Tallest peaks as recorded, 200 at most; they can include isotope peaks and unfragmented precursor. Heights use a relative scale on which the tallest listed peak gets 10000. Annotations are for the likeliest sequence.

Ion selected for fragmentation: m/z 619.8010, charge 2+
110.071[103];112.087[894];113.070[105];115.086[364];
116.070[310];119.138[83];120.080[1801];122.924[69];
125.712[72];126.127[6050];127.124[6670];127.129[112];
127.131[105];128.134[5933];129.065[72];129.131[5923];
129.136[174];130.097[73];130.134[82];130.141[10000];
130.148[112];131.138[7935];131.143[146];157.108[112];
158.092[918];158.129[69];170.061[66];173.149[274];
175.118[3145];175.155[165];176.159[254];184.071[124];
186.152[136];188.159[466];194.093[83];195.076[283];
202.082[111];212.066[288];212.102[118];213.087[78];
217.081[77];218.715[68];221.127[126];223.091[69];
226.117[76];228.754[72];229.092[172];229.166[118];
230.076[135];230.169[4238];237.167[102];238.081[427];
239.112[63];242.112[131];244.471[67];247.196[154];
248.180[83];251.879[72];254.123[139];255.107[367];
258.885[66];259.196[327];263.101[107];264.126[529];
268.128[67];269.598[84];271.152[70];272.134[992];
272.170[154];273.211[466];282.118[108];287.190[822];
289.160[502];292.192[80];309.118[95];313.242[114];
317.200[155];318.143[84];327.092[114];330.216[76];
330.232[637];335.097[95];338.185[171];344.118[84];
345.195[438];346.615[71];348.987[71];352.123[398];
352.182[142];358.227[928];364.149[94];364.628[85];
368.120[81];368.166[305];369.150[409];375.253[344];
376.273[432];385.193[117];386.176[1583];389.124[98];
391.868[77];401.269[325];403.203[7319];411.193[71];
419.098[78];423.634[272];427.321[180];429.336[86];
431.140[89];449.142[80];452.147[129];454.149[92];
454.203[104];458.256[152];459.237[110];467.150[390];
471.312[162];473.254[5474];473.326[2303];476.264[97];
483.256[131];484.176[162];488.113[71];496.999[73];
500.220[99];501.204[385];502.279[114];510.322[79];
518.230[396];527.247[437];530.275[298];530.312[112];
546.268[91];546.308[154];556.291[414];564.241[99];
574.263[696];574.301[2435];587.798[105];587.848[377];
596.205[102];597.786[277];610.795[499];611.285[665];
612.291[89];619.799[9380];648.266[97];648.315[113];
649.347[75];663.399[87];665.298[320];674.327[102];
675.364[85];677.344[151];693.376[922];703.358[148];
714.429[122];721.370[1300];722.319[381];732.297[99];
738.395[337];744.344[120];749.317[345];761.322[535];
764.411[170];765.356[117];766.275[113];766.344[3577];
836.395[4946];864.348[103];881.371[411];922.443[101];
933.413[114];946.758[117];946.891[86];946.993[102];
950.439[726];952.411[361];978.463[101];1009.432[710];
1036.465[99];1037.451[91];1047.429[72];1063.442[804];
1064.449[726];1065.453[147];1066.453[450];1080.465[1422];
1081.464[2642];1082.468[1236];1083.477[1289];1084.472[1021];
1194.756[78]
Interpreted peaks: 175.118 [y1 +R], 289.160 [y2 +N], 403.203 [y3 +N], 518.230 [y4 +D], 665.298 [y5 +F], 766.344 [y6 +T], 881.371 [y7 +D], 952.411 [y8 +A], 287.190 [b1 +(+229.16)-G], 358.227 [b2 +A], 473.254 [b3 +D], 574.301 [b4 +T], 721.370 [b5 +F], 836.395 [b6 +D], 950.439 [b7 +N], 157.108 [y1-H2O], 158.092 [y1-NH3], 271.152 [y2-H2O], 272.134 [y2-NH3], 385.193 [y3-H2O], 386.176 [y3-NH3], 500.220 [y4-H2O], 501.204 [y4-NH3], 648.266 [y5-NH3], 749.317 [y6-NH3], 864.348 [y7-NH3], 556.291 [b4-H2O], 703.358 [b5-H2O], 933.413 [b7-NH3], 259.196 [a1], 330.232 [a2], 546.308 [a4], 693.376 [a5], 922.443 [a7], 610.795 [prec-H2O 2+], 611.285 [prec-NH3 2+], 619.799 [prec 2+], 202.082 [int(DN-CO)], 217.081 [int(DT)], 229.092 [int(NN)], 230.076 [int(DN)], 263.101 [int(FD)], 344.118 [int(DNN)], 364.149 [int(DTF)], 112.087 [Imm-R-NH3], 120.080 [Imm-F], 230.169 [intact tag], 126.127 [tag reporter], 127.124 [tag reporter], 127.129 [tag reporter], 127.131 [tag reporter], 128.134 [tag reporter], 129.131 [tag reporter], 129.136 [tag reporter], 130.134 [tag reporter], 130.141 [tag reporter], 130.148 [tag reporter], 131.138 [tag reporter], 131.143 [tag reporter]
What it could be:
  (+229.16)-GADTFDNNR (prob. 0.99)
Elemental formula: C48[13C]4H80N15[15N]O19 | Mass error: -1.3 ppm | Share of listed intensity explained: 76% | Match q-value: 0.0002 | Source protein: Kinesin-like protein (CHLRE_09g386700v5, A0A2K3DCE9) | Protein positions: 372-380 | Observed mass: 1237.587 Da | Order not shown by the fragments: none

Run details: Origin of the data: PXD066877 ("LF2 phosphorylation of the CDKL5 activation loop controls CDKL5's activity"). Sample species: Chlamydomonas reinhardtii. Experimental condition: method: TMT 6-plex, Q Exactive Plus. Proteolysis: trypsin. Peptide fragmentation: HCD.